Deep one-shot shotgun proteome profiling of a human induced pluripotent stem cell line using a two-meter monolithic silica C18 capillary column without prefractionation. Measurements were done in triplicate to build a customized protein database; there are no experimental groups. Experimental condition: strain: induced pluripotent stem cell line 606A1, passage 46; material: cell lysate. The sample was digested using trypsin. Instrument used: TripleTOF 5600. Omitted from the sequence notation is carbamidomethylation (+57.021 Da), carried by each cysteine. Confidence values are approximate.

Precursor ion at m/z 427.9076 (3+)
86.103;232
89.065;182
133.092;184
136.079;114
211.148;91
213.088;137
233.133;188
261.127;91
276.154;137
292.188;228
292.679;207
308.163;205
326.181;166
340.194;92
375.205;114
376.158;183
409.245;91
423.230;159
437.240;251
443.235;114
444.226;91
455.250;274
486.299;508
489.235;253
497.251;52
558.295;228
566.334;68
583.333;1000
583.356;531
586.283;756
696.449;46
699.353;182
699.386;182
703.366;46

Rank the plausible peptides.
DPIPYLPPLEK (prob. 0.90)

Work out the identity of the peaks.
136.08 Y immonium
213.09 b2
276.15 y2
308.16 b3-H2O
423.23 b4
486.30 y4
558.30 a5
566.33 y5-NH3
583.36 y5
586.28 b5
696.45 y6
699.39 b6

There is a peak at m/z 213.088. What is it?
m/z 213.088 = b2; the first 2 residues (DP), charge 1+.

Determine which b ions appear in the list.
b2, b4, b5 and b6.